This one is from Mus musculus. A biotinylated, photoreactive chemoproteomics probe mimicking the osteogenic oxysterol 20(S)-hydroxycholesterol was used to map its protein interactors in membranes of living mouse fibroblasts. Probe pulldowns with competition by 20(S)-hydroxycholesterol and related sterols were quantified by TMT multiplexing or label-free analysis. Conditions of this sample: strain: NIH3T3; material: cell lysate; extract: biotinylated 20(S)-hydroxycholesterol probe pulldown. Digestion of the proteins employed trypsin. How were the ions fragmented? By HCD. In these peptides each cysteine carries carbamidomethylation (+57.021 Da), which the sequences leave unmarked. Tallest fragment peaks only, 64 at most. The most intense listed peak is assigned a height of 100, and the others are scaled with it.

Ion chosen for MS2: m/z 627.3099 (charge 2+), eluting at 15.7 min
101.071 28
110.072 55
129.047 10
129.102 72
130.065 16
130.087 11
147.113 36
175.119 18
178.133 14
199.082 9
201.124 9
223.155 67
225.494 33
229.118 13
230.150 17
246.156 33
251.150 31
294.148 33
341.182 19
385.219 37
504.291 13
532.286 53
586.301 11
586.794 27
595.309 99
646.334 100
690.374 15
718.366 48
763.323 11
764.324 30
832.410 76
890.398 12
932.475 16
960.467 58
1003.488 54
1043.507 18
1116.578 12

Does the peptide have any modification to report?
Yes (oxidation on M8).

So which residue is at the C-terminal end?
Lysine, symbol K.

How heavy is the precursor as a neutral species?
The m/z less the proton mass (1.00728), all multiplied by 2, is 1252.605 Da.

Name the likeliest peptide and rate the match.
RVEFWNQM[Oxidation]K (near certain)

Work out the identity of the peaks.
ion	m/z
immonium Q	101.07
y1-H2O+	129.10
y1-NH3+	130.09
y1+	147.11
y2-CH4SO+	230.15
y2+	294.15
b3+	385.22
a4+	504.29
b4+	532.29
p-CH4SO++	595.31
a5+	690.37
b5+	718.37
b6+	832.41
a7+	932.48
b7+	960.47
b8-CH4SO+	1043.51

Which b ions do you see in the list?
b3, b4, b5, b6 and b7.

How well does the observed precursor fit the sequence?
+2.4 ppm, based on a calculated m/z of 627.3084.

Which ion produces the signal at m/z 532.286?
m/z: 532.286 | Ion: b4+ | Description: the first 4 residues (RVEF), charge 1+

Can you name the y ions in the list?
y1 and y2.